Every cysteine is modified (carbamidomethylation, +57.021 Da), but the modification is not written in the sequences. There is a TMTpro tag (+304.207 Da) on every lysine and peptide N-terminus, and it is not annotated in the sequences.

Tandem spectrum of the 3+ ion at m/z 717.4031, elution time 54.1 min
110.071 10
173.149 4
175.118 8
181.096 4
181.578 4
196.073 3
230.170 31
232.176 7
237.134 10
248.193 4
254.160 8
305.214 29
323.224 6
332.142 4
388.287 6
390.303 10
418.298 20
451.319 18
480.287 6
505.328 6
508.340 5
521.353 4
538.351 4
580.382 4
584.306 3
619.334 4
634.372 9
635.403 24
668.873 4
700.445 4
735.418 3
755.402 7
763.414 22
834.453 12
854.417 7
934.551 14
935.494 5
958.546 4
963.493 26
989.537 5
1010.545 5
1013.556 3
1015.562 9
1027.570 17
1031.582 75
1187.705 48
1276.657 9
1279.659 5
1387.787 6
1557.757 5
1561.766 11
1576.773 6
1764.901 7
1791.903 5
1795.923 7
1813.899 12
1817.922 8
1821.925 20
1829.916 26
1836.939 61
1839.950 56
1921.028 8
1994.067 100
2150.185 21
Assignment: LSEEAEPRPTTPSK
Probability correct: 99%
Next best: nothing close
Mods: only the fixed ones
Molecular formula: C81[13C]14H158N20[15N]4O31
Theoretical neutral mass: 2149.1876 Da
Bonds covered: 10 of 13
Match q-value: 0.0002
Protein: Serine/threonine-protein kinase 10 (Stk10, O55098)
Protein positions: 940-953
Protein's organism: Mus musculus
Measured neutral mass: 2149.187 Da
Identified fragments: tag ion = 305.214, a1+ = 390.303, b1+ = 418.298, y1+ = 451.319, b2+ = 505.328, y2+ = 538.351, b3+ = 634.372, y3+ = 635.403, a4+ = 735.418, b4+ = 763.414, b5+ = 834.453, y6+ = 934.551, a6+ = 935.494, b6+ = 963.493, y8+ = 1187.705, y10+ = 1387.787, precursor+ = 2150.185

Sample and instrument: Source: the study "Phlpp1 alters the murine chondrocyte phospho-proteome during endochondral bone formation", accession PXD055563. The sample material stems from Mus musculus. The sample: material: chondrocytes; extract: total protein (unenriched); fraction: 10. Cleavage enzyme: trypsin. The mass spectrometer was Orbitrap Fusion Lumos.